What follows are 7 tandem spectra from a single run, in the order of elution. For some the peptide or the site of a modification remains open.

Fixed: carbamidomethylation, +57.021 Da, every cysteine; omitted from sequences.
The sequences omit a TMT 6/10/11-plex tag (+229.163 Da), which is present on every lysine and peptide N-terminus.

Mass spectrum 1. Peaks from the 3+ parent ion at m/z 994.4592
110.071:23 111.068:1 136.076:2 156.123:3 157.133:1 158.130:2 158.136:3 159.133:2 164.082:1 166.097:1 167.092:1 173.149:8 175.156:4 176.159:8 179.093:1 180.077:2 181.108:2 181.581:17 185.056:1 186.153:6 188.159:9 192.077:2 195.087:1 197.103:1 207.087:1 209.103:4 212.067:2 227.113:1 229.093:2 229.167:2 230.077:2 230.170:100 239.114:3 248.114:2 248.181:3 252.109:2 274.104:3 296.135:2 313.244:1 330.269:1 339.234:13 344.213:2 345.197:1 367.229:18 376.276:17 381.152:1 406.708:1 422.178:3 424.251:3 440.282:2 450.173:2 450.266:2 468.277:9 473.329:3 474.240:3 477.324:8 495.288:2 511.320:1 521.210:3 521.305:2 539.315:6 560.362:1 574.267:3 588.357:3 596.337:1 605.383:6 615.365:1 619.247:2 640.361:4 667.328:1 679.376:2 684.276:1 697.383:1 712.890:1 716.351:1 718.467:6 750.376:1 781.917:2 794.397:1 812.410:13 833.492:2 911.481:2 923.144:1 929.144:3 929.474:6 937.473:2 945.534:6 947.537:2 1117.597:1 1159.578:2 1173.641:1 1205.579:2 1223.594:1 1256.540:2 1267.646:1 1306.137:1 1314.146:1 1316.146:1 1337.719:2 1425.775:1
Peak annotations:
m/z 110.071: imm. H
m/z 136.076: imm. Y
m/z 230.170: whole tag
m/z 274.104: int. TGD
m/z 296.135: int. SHA
m/z 339.234: a1
m/z 367.229: b1
m/z 376.276: y1
m/z 406.708: b6++
m/z 440.282: a2
m/z 450.266: b2-H2O
m/z 468.277: b2
m/z 477.324: y2
m/z 511.320: a3
m/z 521.305: b3-H2O
m/z 539.315: b3
m/z 588.357: y3-NH3
m/z 605.383: y3
m/z 640.361: b4
m/z 679.376: b5-H2O
m/z 697.383: b5
m/z 712.890: y10++
m/z 718.467: y4
m/z 794.397: b6-H2O
m/z 812.410: b6
m/z 833.492: y5
m/z 911.481: b7
m/z 947.537: y6
m/z 1173.641: y8-NH3
Candidate peptides:
- HTATGDVS(+79.97)S(+79.97)SSHAYSRNDIQTK selected as M+1 - very low
- HTATGDVS(+79.97)SSS(+79.97)HAYSRNDIQTK selected as M+1 - very low
- HTATGDVS(+79.97)SS(+79.97)SHAYSRNDIQTK selected as M+1 - very low
- HTATGDVSS(+79.97)SS(+79.97)HAYSRNDIQTK selected as M+1 - very low

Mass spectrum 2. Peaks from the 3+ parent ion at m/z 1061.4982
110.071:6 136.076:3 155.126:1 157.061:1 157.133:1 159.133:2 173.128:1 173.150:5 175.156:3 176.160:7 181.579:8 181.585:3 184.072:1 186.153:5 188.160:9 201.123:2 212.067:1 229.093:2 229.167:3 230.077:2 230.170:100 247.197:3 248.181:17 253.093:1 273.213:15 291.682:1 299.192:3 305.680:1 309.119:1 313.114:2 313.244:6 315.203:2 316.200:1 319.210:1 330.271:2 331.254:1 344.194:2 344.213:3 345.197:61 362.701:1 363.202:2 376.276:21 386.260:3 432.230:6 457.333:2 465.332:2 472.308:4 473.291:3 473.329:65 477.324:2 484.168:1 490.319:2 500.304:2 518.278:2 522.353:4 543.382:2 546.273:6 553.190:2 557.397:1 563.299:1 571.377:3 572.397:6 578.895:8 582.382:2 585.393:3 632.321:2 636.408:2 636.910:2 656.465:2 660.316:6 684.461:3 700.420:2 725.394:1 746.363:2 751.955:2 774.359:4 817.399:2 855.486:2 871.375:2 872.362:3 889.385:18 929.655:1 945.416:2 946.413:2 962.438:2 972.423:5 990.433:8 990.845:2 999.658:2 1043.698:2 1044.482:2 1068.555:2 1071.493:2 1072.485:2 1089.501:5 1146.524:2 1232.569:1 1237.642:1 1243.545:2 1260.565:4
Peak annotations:
m/z 229.093: int. NN
m/z 230.077: int. ND
m/z 230.170: whole tag
m/z 345.197: b1
m/z 376.276: y1
m/z 432.230: b2
m/z 457.333: int. KV
m/z 465.332: y4++
m/z 472.308: int. NK
m/z 473.329: y2
m/z 518.278: a3
m/z 522.353: y5++
m/z 546.273: b3
m/z 571.377: int. NKV
m/z 572.397: y3
m/z 578.895: y6++
m/z 585.393: int. INK
m/z 632.321: a4
m/z 636.408: y7++
m/z 636.910: y7++ isotope
m/z 660.316: b4
m/z 684.461: int. INKV
m/z 700.420: int. DINK
m/z 746.363: a5
m/z 774.359: b5
m/z 871.375: b6-H2O
m/z 872.362: b6-NH3
m/z 889.385: b6
m/z 929.655: y4
m/z 972.423: b7-H3PO4
m/z 1043.698: y5
m/z 1071.493: b8-H3PO4
Candidate peptides:
- N(+0.98)SNNNDT(+79.97)VGNS(+79.97)SSTEDINKVPK - medium

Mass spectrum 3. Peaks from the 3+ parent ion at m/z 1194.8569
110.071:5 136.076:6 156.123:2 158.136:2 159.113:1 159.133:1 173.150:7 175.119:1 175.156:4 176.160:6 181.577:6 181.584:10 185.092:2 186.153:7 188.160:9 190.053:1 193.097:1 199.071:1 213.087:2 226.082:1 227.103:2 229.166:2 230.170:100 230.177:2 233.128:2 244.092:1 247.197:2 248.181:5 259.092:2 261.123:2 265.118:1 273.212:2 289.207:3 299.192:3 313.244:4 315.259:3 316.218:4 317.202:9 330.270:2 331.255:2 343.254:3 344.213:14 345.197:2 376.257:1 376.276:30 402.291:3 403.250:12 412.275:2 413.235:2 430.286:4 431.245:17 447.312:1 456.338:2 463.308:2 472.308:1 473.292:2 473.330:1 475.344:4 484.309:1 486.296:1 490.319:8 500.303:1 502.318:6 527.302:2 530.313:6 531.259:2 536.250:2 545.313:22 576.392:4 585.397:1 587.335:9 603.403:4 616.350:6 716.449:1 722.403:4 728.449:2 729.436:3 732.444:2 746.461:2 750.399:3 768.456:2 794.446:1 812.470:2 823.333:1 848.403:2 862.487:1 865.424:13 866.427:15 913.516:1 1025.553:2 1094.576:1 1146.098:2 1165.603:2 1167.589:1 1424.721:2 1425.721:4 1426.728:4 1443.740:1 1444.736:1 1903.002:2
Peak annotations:
m/z 230.170: whole tag
m/z 289.207: a1
m/z 317.202: b1
m/z 376.276: y1
m/z 402.291: a2
m/z 412.275: b2-H2O
m/z 430.286: b2
m/z 431.245: y6-H3PO4++
m/z 475.344: y2
m/z 527.302: b3-H2O
m/z 545.313: b3
m/z 576.392: y3
m/z 587.335: int. KND
m/z 616.350: b4
m/z 729.436: b5
m/z 746.461: y5-H3PO4
m/z 812.470: b6-H3PO4
Candidate peptides:
- SIDALT(+79.97)ENENNKNDAECS(+79.97)DS(+79.97)TTVK - low
- SIDALT(+79.97)ENENNKNDAECS(+79.97)DST(+79.97)TVK - very low

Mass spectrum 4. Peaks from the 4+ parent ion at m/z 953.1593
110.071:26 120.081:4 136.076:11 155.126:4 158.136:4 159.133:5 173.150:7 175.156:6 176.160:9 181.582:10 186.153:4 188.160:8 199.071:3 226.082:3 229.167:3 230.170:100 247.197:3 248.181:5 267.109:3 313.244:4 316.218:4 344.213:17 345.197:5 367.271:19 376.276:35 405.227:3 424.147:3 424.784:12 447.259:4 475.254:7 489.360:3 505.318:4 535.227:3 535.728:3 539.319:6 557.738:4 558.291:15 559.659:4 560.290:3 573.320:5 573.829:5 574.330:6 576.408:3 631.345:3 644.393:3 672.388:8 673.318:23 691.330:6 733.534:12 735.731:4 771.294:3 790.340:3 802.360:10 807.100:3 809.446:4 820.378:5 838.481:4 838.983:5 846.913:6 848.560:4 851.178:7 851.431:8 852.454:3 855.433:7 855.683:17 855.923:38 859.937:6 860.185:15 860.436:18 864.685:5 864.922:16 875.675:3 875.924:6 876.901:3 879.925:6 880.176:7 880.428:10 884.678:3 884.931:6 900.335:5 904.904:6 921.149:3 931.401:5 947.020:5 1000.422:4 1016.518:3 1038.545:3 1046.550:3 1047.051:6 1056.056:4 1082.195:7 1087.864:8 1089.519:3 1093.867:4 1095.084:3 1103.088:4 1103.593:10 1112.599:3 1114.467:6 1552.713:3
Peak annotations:
m/z 230.170: whole tag
m/z 316.218: a1
m/z 344.213: b1
m/z 367.271: y2++
m/z 376.276: y1
m/z 424.784: y3++
m/z 447.259: a2
m/z 475.254: b2
m/z 539.319: y5++
m/z 558.291: b3-H3PO4
m/z 573.829: y6-H3PO4++
m/z 574.330: y6-H3PO4++ isotope
m/z 631.345: y7-H3PO4++
m/z 673.318: b4-H3PO4
m/z 733.534: y2
m/z 771.294: b4
m/z 802.360: b5-H3PO4
m/z 838.481: y9-H3PO4++
m/z 838.983: y9-H3PO4++ isotope
m/z 848.560: y3
m/z 900.335: b5
m/z 931.401: b6-H3PO4
Candidate peptides:
- NMT(+79.97)DEES(+79.97)NVIS(+79.97)MSEGKDS(+79.97)NDDKK - low
- NMT(+79.97)DEES(+79.97)NVISMS(+79.97)EGKDS(+79.97)NDDKK - very low
- NMT(+79.97)DEESNVIS(+79.97)MS(+79.97)EGKDS(+79.97)NDDKK - very low

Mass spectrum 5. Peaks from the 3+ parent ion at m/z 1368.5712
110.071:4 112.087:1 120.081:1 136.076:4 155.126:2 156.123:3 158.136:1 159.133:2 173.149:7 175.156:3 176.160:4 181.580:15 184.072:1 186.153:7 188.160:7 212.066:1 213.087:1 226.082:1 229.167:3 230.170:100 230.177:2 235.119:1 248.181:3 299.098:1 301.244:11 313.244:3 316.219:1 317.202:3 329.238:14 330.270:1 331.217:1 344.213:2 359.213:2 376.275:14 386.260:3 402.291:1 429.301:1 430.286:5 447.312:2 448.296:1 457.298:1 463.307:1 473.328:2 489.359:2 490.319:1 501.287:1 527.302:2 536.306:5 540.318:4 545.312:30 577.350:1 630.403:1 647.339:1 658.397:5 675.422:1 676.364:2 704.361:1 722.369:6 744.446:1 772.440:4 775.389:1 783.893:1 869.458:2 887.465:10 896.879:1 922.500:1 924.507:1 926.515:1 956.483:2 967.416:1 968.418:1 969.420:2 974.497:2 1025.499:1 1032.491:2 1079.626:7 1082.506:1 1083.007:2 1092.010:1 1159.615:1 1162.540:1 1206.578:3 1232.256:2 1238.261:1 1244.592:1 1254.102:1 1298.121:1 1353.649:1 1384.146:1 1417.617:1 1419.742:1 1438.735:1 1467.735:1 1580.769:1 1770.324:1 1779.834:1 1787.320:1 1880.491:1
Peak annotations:
m/z 112.087: imm. R-NH3
m/z 120.081: imm. F
m/z 136.076: imm. Y
m/z 230.170: whole tag
m/z 301.244: a1
m/z 329.238: b1
m/z 376.275: y1
m/z 402.291: a2
m/z 430.286: b2
m/z 527.302: b3-H2O
m/z 536.306: y2
m/z 540.318: y5++
m/z 545.312: b3
m/z 630.403: a4
m/z 647.339: y3-H2O
m/z 658.397: b4
m/z 704.361: y4-H2O
m/z 722.369: y4
m/z 744.446: a5
m/z 772.440: b5
m/z 783.893: y9++
m/z 869.458: b6-H2O
m/z 887.465: b6
m/z 956.483: b7-H2O
m/z 968.418: y12++
m/z 974.497: b7
m/z 1079.626: y5
m/z 1206.578: b9-H3PO4
m/z 1353.649: b10-H3PO4
m/z 1580.769: b12-H3PO4
Candidate peptides:
- VTDLNDSYS(+79.97)FLNS(+79.97)S(+79.97)RSS(+79.97)DEENDKGECK - very low
- VTDLNDSYS(+79.97)FLNS(+79.97)S(+79.97)RS(+79.97)SDEENDKGECK - very low
- VTDLNDSYS(+79.97)FLNSS(+79.97)RS(+79.97)S(+79.97)DEENDKGECK - very low
- VTDLNDSYS(+79.97)FLNS(+79.97)SRS(+79.97)S(+79.97)DEENDKGECK - very low

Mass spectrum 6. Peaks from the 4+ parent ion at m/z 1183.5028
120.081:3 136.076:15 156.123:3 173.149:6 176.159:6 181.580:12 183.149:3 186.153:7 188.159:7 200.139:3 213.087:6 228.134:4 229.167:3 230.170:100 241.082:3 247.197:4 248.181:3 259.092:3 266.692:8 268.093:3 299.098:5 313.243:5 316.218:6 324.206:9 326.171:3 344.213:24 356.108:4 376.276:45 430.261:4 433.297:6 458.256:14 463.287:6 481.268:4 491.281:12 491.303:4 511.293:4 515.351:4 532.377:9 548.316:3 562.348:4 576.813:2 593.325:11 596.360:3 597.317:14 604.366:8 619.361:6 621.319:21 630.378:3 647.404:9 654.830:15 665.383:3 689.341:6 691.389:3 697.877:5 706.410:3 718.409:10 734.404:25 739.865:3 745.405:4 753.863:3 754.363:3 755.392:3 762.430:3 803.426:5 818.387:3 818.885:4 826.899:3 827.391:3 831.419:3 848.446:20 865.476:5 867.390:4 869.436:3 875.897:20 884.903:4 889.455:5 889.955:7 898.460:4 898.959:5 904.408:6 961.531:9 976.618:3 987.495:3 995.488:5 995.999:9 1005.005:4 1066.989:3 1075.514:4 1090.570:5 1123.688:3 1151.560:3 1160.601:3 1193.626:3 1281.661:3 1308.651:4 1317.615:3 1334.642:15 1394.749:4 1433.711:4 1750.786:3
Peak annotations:
m/z 120.081: imm. F
m/z 230.170: whole tag
m/z 316.218: a1
m/z 326.171: int. PID
m/z 344.213: b1
m/z 376.276: y1
m/z 463.287: a2
m/z 491.281: b2
m/z 491.303: y2
m/z 511.293: b6++
m/z 562.348: y5++
m/z 597.317: b8++
m/z 604.366: b3
m/z 619.361: y3
m/z 654.830: b9++
m/z 689.341: b10-H3PO4++
m/z 691.389: y7++
m/z 718.409: b4
m/z 753.863: b11-H3PO4++
m/z 754.363: b11-H3PO4++ isotope
m/z 762.430: int. EFKQ
m/z 818.387: b12-H3PO4++
m/z 818.885: b12-H3PO4++ isotope
m/z 848.446: b5-NH3
m/z 865.476: b5
m/z 875.897: b13-H3PO4++
m/z 898.460: y11-H3PO4++
m/z 898.959: y11-H3PO4++ isotope
m/z 904.408: b14-H3PO4++
m/z 976.618: y4
m/z 1066.989: b17-H3PO4++
m/z 1123.688: y5
m/z 1193.626: b8
m/z 1308.651: b9
m/z 1750.786: b13-H3PO4
Candidate peptides:
- NFLNFRGDDS(+79.97)EEDGPIDNS(+79.97)NPDSS(+79.97)EEEEFKQDK - low
- NFLNFRGDDS(+79.97)EEDGPIDNS(+79.97)NPDS(+79.97)SEEEEFKQDK - low
- NFLNFRGDDS(+79.97)EEDGPIDNSNPDS(+79.97)S(+79.97)EEEEFKQDK - very low

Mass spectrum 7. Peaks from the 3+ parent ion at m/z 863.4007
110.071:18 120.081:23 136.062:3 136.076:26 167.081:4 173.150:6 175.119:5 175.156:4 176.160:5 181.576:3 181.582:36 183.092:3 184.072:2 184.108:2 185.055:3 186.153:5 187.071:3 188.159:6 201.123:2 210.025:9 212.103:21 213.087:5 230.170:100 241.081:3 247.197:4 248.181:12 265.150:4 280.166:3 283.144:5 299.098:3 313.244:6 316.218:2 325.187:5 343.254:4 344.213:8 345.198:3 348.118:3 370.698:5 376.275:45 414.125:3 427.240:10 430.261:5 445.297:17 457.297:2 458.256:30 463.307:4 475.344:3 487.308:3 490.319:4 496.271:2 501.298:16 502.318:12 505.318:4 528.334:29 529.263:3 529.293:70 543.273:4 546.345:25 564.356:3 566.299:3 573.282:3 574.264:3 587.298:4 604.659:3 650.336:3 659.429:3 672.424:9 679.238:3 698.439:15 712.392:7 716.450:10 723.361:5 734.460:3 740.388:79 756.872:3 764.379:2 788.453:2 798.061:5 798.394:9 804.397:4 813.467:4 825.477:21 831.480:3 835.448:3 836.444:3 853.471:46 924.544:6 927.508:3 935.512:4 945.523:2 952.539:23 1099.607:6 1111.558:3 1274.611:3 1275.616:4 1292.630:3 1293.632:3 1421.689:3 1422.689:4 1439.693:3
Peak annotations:
m/z 120.081: imm. F
m/z 136.076: imm. Y
m/z 184.108: int. PN-CO
m/z 212.103: int. PN
m/z 230.170: whole tag
m/z 316.218: a1
m/z 325.187: int. PNL
m/z 344.213: b1
m/z 376.275: y1
m/z 430.261: a2
m/z 445.297: y2-H3PO4
m/z 458.256: b2
m/z 501.298: a3
m/z 529.293: b3
m/z 543.273: y2
m/z 546.345: y3-H3PO4
m/z 659.429: y4-H3PO4
m/z 712.392: a5
m/z 716.450: y5-H3PO4
m/z 723.361: b5-NH3
m/z 740.388: b5
m/z 825.477: a6
m/z 831.480: y6-H3PO4
m/z 836.444: b6-NH3
m/z 853.471: b6
m/z 924.544: a7
m/z 935.512: b7-NH3
m/z 945.523: y7-H3PO4
m/z 952.539: b7
m/z 1099.607: b8
Candidate peptides:
- NNAPNLVFYS(+79.97)DNDGLTS(+79.97)K selected as M+1 - low
- NNAPNLVFY(+79.97)SDNDGLTS(+79.97)K selected as M+1 - low

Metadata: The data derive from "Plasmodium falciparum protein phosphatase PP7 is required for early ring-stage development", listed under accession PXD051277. The sample was prepared from Plasmodium falciparum 3D7. The study examines the role of the calcium-dependent phosphatase PP7 in asexual blood-stage Plasmodium falciparum using a rapamycin-inducible DiCre gene disruption line. Schizonts from vehicle (DMSO) and rapamycin-treated PP7-HA:loxP parasites (five replicates each) were pooled into one TMT10plex set for phosphoproteomics, so each run mixes both conditions. Conditions of this sample: strain: 3D7 DiCre PP7-HA:loxP; material: schizonts (saponin-lysed parasite pellet); medium: RPMI 1640 with Albumax II in human erythrocytes; extract: SMOAC phosphopeptide enrichment, basic reversed-phase fractionation; tmt channels: vehicle (DMSO) vs rapamycin-induced PP7 disruption, 5 each; fraction: fraction 4. Protein digestion was performed with trypsin. Fragment spectra were generated by HCD and measured on Orbitrap Eclipse.